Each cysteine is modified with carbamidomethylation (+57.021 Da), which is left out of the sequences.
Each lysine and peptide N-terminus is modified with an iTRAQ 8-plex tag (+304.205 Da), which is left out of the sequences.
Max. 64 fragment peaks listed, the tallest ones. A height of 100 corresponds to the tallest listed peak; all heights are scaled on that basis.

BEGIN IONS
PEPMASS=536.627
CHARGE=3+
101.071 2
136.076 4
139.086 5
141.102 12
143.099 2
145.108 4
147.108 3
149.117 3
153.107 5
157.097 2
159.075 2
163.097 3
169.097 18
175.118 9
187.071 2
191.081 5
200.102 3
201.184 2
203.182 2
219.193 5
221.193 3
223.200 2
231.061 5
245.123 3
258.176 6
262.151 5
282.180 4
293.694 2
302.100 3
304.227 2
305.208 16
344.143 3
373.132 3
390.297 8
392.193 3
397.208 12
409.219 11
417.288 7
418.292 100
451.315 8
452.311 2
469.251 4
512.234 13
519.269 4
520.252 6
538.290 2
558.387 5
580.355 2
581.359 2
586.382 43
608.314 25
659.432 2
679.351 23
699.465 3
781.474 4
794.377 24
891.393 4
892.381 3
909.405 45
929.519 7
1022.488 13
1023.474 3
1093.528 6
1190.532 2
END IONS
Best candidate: IPAIDDAAQFSR, 99%
Monoisotopic mass: 1606.8622 Da; Share of listed intensity explained: 79%; Species: Phaeodactylum tricornutum; Precursor neutral mass: 1606.859 Da
Interpreted peaks:
ion	m/z
b1	418.292
y8	909.405
b3	586.382
y5	608.314
y7	794.377
y6	679.351
internal PA	169.097
y9	1022.488
internal PAIDD	512.234
internal PA-CO	141.102
internal PAID	397.208
y3	409.219
y1	175.118
a1	390.297
b6	929.519
y10	1093.528
y4-NH3	520.252
y2	262.151
a3	558.387
internal DD	231.061
y8-H2O	891.393
internal PAI	282.180
y4-H2O	519.269
internal DDA	302.100
y8-NH3	892.381
y2-NH3	245.123
internal AQ	200.102
y3-NH3	392.193
internal DDAA	373.132
b4	699.465
internal IDD	344.143
internal DA-CO	159.075
imm. Q	101.071
internal DA	187.071

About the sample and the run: Organism: Phaeodactylum tricornutum. Sample conditions: material: cells. Proteins were proteolysed with trypsin. The mass spectrometer used for acquisition was LTQ Orbitrap Velos.